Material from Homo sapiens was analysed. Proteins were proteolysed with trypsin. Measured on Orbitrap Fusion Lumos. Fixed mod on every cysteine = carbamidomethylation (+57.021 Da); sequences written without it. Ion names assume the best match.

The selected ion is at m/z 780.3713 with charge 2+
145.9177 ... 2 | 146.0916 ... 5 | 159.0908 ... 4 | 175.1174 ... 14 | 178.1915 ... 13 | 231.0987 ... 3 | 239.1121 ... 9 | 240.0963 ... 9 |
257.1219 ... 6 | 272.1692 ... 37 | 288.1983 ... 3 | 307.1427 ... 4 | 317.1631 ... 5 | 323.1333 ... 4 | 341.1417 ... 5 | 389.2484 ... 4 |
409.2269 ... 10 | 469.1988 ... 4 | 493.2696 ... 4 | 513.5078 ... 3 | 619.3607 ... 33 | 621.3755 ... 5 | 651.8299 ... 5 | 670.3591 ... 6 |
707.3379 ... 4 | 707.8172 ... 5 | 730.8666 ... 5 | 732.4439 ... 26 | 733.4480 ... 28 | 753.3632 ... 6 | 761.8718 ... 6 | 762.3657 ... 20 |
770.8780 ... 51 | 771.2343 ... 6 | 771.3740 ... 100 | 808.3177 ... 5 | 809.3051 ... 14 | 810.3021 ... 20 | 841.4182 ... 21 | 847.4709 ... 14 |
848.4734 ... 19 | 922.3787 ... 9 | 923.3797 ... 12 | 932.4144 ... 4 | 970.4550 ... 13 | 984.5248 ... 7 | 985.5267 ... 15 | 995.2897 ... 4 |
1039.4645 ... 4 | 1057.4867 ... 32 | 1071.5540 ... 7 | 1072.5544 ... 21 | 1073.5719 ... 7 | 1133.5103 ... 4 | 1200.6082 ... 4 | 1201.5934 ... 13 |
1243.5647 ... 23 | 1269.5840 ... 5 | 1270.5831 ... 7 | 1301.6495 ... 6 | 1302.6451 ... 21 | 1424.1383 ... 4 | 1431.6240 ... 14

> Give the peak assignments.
{"y1 +R": 175.1174, "y2 +I": 288.1983, "y3 +T": 389.2484, "y6 +GSH": 670.3591, "y8 +GN": 841.4182, "y9 +E": 970.4550, "y10 +S": 1057.4867, "y11 +W": 1243.5647, "y13 +GM": 1431.6240, "b3 +KGM": 317.1631, "y10-18": 1039.4645, "y13-17^2": 707.8172, "p-18^2": 771.3740, "imm. W": 159.0908}

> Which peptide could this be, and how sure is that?
KGMWSEGNGSHTIR
Probability: 99%
Another precursor seems to contribute: QQTESHDLPLHPR [z=2] - b2 257.1219, y2 272.1692, y3 409.2269, y5 619.3607, y6 732.4439, y7 847.4709, y8 984.5248, y9 1071.5540, y11 1301.6495